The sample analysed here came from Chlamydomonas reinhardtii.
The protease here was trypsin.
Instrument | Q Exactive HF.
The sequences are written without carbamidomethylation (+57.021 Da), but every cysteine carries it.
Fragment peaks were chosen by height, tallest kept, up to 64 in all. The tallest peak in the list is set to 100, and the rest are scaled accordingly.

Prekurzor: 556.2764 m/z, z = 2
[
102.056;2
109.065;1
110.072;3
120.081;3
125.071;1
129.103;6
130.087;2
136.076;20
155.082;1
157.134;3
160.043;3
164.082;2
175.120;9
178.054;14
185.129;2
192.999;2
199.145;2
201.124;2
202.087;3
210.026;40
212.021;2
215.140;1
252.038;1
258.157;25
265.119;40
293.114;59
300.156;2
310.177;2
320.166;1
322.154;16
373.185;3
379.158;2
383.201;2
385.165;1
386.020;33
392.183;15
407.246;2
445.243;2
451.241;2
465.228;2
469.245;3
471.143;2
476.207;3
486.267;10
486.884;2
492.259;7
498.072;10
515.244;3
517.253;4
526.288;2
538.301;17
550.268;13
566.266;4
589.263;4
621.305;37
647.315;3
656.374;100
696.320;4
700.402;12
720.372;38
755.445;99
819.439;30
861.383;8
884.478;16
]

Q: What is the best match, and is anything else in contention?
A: YEVVALDM[Oxidation]R
Est. probability: 0.99
Runners-up: none in contention

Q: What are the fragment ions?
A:
- immonium E, 102.06
- immonium Y, 136.08
- y1, 175.12
- y2-CH4SO, 258.16
- a2, 265.12
- b2, 293.11
- internal ALD, 300.16
- y2, 322.15
- y3-CH4SO, 373.19
- b3, 392.18
- y4-CH4SO, 486.27
- y4, 550.27
- y5, 621.31
- y6-CH4SO, 656.37
- y6, 720.37
- y7-CH4SO, 755.45
- y7, 819.44